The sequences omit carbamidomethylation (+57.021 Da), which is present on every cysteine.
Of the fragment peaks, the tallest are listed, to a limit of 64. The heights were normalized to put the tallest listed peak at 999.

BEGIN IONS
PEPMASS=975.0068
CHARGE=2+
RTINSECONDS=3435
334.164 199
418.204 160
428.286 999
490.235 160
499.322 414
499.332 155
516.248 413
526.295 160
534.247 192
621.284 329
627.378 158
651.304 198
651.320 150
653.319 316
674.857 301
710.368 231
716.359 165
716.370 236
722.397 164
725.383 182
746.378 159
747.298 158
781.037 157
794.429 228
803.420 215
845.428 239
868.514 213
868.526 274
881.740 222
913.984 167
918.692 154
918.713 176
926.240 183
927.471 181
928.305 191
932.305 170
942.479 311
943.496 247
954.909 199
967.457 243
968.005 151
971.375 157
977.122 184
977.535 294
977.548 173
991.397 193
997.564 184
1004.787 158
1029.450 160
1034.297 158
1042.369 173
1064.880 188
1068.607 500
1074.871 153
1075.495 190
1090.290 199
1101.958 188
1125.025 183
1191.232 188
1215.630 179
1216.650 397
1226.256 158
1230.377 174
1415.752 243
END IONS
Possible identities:
* FDVTASLM(+15.99)AEIQQAPALK | 99%
Mass error: +0.8 ppm | Explained intensity: 31% | Backbone bonds with an ion: 10 of 17 | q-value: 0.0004 | Source protein: Uncharacterized protein (NEF87_004051, A0ABY6HWK5) | Protein positions: 343-360 | Precursor neutral mass: 1947.999 Da
Labelled peaks:
y4	428.286
y5	499.322
b5-H2O	516.248
y10-NH3++	526.295
b5	534.247
b6	621.284
y6	627.378
b7-H2O	716.359
y15++	794.429
y8	868.526
y9	997.564
y10	1068.607
y11	1215.630
y13	1415.752

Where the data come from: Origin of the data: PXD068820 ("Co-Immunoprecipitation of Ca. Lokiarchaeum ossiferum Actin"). Sample: Candidatus Lokiarchaeum ossiferum. Sample details: material: formaldehyde-crosslinked cell lysate; treatment: anti-Lokiactin antibody pull-down; extract: immunoprecipitation, on-bead digest. Proteins were subjected to digestion with trypsin. What were the spectra measured on? timsTOF HT.